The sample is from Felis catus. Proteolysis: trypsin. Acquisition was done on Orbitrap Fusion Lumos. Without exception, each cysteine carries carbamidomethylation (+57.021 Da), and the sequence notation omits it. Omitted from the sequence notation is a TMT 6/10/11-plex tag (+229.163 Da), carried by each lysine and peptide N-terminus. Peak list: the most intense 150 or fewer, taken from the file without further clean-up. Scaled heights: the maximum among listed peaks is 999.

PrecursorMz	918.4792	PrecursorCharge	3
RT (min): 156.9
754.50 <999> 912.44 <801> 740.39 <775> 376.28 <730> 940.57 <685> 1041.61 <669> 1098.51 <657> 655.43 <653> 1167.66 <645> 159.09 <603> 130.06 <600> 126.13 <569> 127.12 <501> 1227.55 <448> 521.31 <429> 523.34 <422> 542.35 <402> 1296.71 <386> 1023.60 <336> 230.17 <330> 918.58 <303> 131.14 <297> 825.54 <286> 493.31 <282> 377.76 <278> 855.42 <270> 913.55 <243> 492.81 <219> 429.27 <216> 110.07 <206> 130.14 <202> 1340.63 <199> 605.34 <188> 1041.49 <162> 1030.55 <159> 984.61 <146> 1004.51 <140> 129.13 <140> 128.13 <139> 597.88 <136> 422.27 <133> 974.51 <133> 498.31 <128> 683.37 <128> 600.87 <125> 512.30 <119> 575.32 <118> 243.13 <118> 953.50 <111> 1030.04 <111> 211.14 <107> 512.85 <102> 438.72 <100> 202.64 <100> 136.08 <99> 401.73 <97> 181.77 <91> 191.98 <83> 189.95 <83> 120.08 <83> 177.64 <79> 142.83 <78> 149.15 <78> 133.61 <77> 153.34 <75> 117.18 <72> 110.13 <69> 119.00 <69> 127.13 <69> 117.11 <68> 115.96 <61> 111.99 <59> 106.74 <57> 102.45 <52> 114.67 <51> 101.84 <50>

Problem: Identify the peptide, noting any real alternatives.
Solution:
1. AQILVADTWSVLEGEGDGCFK (0.99)

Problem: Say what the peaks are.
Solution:
376.28  y1
523.34  y2
683.37  y3
740.39  y4
855.42  y5
912.44  y6
1041.49  y7
1098.51  y8
1227.55  y9
1340.63  y10
429.27  b2
542.35  b3
655.43  b4
754.50  b5
825.54  b6
940.57  b7
1041.61  b8
1023.60  b8-H2O
1296.71  b10-H2O
243.13  int. LE
120.08  immonium F
159.09  immonium W
230.17  intact tag
126.13  tag reporter
127.12  tag reporter
127.13  tag reporter
128.13  tag reporter
129.13  tag reporter
130.14  tag reporter
131.14  tag reporter